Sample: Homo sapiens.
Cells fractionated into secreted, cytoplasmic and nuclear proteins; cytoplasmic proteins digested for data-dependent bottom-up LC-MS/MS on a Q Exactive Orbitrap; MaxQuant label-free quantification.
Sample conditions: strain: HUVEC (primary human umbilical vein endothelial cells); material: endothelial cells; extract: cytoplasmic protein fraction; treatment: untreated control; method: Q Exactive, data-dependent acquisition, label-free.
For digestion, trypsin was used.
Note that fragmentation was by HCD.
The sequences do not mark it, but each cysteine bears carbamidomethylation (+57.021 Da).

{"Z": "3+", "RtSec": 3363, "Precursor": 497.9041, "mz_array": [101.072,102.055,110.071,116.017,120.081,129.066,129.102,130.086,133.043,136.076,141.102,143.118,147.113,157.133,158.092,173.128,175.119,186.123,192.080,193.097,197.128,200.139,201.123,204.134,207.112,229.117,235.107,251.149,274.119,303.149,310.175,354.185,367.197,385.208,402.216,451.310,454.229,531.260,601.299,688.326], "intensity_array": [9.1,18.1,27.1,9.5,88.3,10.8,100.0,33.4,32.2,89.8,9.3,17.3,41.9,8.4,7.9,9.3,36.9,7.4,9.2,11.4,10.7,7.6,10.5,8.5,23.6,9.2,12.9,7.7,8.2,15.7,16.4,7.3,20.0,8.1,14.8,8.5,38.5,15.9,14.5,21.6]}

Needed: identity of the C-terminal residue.
Lysine, written K.

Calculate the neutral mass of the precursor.
Subtract 1.00728 from the m/z and multiply the result by 3: 1490.690 Da.

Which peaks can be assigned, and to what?
147.113  y1 +K
310.175  y2 +Y
367.197  y3 +G
454.229  y4 +S
601.299  y5 +F
688.326  y6 +S
303.149  b2 +[+43.0058]-MK
402.216  b3 +V
531.260  b4 +E
129.102  y1-H2O
130.086  y1-NH3
193.097  b3-NH3++
201.123  int. VE-CO
207.112  int. SF-CO
229.117  int. VE
235.107  int. SF
102.055  imm. E
120.081  imm. F
133.043  imm. C(cam)
136.076  imm. Y

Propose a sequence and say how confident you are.
* [+43.0058]-MKVELCSFSGYK (99%)